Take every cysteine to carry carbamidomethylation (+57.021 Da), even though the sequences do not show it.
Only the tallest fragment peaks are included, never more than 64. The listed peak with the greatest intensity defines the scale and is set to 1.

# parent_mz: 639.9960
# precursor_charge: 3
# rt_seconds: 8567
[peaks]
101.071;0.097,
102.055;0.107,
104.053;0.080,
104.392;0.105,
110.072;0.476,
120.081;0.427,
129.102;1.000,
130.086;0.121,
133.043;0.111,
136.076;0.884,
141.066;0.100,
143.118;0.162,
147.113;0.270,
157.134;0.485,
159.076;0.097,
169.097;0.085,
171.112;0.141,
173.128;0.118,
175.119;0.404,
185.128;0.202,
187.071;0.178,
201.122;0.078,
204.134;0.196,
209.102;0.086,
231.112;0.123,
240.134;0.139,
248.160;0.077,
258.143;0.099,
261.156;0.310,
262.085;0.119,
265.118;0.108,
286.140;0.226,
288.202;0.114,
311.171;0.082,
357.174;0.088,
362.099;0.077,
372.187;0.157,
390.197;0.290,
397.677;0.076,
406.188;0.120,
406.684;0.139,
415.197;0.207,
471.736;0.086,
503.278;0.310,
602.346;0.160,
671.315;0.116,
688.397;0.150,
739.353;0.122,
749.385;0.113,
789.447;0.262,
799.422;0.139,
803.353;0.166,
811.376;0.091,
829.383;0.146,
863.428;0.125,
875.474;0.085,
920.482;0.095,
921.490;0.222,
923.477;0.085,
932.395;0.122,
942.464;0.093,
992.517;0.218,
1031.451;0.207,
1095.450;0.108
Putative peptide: KEEFHASILNM(+15.99)VIEGGK
How sure: 99%
Mods: oxidation on M11
Formula: C84H136N22O27S
Calculated monoisotopic mass: 1916.9666 Da
Precursor error: -0.2 ppm
Backbone bonds with an ion: 12 of 16
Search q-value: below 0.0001
From protein: Large ribosomal subunit protein bL25 (rplY, Q7WNY3)
Location: 52-68
Organism: Bordetella bronchiseptica
Precursor neutral mass: 1916.966 Da
Marked peaks:
mz,ion
102.055,imm E
104.053,imm M
110.072,imm H
120.081,imm F
129.102,y1-18
130.086,y1-17
147.113,y1
204.134,y2
240.134,b2-18
258.143,b2
261.156,y3
357.174,internal-IEGG
372.187,y4-18
390.197,y4
406.188,b7-18(2+)
406.684,b7-17(2+)
415.197,b7(2+)
471.736,b8(2+)
503.278,y5
602.346,y6
671.315,b5
749.385,y7
811.376,b7-18
829.383,b7
863.428,y8
942.464,b8

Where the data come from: Taxonomy: Bordetella bronchiseptica. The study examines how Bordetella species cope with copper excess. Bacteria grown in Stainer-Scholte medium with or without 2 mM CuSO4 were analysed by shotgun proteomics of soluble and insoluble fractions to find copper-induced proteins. Digested with trypsin. Which instrument? Q Exactive.